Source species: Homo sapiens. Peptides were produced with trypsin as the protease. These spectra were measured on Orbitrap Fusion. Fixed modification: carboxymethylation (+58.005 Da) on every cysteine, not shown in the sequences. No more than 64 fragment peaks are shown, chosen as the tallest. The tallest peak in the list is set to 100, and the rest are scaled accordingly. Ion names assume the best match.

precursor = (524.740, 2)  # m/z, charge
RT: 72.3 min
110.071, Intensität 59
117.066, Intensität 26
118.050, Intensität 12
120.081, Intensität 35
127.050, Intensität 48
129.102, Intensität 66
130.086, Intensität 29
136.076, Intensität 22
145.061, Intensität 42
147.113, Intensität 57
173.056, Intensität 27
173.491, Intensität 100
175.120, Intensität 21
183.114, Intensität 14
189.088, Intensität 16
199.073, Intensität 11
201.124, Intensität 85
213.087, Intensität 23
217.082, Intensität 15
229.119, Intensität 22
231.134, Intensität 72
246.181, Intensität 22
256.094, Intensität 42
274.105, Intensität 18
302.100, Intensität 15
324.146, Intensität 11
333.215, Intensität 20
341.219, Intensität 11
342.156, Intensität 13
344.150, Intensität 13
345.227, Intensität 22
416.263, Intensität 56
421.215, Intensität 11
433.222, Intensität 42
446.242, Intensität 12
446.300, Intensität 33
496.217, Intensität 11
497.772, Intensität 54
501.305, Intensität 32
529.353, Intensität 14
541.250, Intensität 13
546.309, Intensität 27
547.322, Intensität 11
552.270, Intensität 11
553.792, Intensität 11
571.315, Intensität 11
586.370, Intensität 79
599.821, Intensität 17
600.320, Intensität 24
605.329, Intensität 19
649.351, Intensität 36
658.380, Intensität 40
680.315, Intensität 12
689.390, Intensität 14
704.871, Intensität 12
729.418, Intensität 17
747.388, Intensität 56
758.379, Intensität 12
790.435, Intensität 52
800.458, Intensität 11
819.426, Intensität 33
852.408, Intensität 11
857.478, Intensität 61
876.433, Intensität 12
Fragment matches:
  145.061 a2
  173.056 b2
  175.120 y1
  274.105 a3
  302.100 b3
  345.227 y3
  416.263 y4
  529.353 y5
  586.370 y6
  747.388 y7
  876.433 y8
Assignment: GDECGLALGR
Probability: 99%
Other candidates: none
Modified residues: only the fixed ones | Elemental formula: C41H69N13O17S | Intensity explained: 20% | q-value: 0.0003 | Observed mass: 1047.465 Da | Residues whose order the peaks leave open: G1-D2, L8-G9
Likely interfering peptide: GSEVGFHGAAPDISVK (3+, m/z 524.27): y1 147.113, y2 246.181, y3 333.215, y4 446.300, y6 658.380, y7 729.418, y8 800.458, y9 857.478